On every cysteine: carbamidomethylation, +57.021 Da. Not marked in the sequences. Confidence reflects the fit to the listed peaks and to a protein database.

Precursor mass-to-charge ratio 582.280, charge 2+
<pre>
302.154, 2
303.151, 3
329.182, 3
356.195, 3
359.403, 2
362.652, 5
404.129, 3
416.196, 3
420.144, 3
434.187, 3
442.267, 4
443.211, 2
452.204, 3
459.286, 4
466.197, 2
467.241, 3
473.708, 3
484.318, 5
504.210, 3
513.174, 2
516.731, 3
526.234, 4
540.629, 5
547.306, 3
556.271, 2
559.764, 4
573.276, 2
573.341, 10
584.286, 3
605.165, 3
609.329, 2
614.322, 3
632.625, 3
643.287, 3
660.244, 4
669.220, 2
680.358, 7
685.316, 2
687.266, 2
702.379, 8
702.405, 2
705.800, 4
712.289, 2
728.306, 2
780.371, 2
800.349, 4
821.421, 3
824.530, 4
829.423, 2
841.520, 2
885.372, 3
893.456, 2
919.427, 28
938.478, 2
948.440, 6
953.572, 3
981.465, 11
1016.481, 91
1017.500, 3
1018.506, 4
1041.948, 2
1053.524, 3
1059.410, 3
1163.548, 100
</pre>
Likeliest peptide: FPGCENLQAK [almost certain]
Modified residues: only the fixed ones; Calculated mass: 1162.5441 Da; Bonds covered: 6 of 9; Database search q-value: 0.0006; Protein: Protein involved in gliding motility RemB (SAMN05444388_101257, A0A1M5G520); Protein positions: 34-43; Protein's organism: Flavobacterium johnsoniae
Annotated peaks:
<pre>
302.154, 2 = b3
303.151, 3 = none
329.182, 3 = y3-NH3
356.195, 3 = internal NLQ
359.403, 2 = none
362.652, 5 = none
404.129, 3 = none
416.196, 3 = none
420.144, 3 = none
434.187, 3 = none
442.267, 4 = y4-NH3
443.211, 2 = none
452.204, 3 = none
459.286, 4 = y4
466.197, 2 = none
467.241, 3 = none
473.708, 3 = none
484.318, 5 = none
504.210, 3 = none
513.174, 2 = none
516.731, 3 = none
526.234, 4 = none
540.629, 5 = none
547.306, 3 = none
556.271, 2 = none
559.764, 4 = none
573.276, 2 = precursor-H2O^2
573.341, 10 = y5
584.286, 3 = none
605.165, 3 = none
609.329, 2 = none
614.322, 3 = none
632.625, 3 = none
643.287, 3 = none
660.244, 4 = none
669.220, 2 = none
680.358, 7 = none
685.316, 2 = none
687.266, 2 = b6-H2O
702.379, 8 = y6
702.405, 2 = none
705.800, 4 = none
712.289, 2 = none
728.306, 2 = none
780.371, 2 = none
800.349, 4 = b7-H2O
821.421, 3 = none
824.530, 4 = none
829.423, 2 = none
841.520, 2 = none
885.372, 3 = none
893.456, 2 = none
919.427, 28 = y8
938.478, 2 = none
948.440, 6 = none
953.572, 3 = none
981.465, 11 = none
1016.481, 91 = y9
1017.500, 3 = none
1018.506, 4 = none
1041.948, 2 = none
1053.524, 3 = none
1059.410, 3 = none
1163.548, 100 = precursor
</pre>

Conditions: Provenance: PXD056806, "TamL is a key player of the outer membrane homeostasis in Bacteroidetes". organism=Flavobacterium johnsoniae. The study asks what the TamA-like lipoprotein TamL does in the Bacteroidota Flavobacterium johnsoniae, using an IPTG-controlled TamL depletion strain. Cells were grown with IPTG (TamL expressed) or without it (TamL depleted), and outer membrane fractions and outer membrane vesicles were compared by label-free proteomics, with lipidomics and pull-downs as further analyses. Sample details: medium: CYE medium. Proteolytic enzyme: trypsin. Spectra from timsTOF Pro.